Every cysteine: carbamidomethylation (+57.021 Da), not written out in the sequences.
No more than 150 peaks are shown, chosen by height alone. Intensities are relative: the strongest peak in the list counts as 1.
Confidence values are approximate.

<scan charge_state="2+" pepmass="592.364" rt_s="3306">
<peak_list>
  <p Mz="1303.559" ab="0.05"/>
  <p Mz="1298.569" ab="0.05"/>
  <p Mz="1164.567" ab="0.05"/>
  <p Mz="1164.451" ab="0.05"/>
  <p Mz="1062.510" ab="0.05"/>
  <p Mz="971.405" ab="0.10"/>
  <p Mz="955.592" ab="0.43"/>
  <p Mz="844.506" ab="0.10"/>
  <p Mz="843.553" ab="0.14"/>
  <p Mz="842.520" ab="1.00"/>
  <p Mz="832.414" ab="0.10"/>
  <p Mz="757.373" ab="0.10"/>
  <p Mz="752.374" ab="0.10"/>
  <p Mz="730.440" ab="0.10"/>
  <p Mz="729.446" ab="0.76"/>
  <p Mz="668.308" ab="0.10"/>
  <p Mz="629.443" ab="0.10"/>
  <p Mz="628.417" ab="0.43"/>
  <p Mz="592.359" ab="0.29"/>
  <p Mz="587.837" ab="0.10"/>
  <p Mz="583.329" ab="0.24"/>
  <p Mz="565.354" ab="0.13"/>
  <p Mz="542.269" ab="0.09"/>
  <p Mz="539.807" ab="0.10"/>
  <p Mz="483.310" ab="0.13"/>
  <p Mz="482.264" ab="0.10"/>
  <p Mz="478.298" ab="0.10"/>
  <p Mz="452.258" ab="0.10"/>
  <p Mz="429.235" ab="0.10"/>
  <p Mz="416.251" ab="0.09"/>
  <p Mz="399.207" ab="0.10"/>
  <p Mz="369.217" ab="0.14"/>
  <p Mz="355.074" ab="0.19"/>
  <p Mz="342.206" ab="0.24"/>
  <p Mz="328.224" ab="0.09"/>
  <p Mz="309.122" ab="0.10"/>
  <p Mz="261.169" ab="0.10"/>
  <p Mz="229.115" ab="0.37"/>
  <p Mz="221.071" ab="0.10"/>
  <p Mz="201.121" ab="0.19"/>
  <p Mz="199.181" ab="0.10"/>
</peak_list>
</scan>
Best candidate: DLIITPATVLK [fairly confident, 90%]
Modifications: none
Molecular formula: C55H98N12O16
Theoretical neutral mass: 1182.7224 Da
Intensity explained: 55%
Order taken from the database: D1-L2, P6-K11
Peaks accounted for: a2+ = 201.12; b2+ = 229.12; b3+ = 342.21; y9++ = 478.30; prec++ = 592.36; y6+ = 628.42; y7+ = 729.45; y7+ M+1 = 730.44; y8+ = 842.52; y9+ = 955.59

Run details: Digestion protease: trypsin.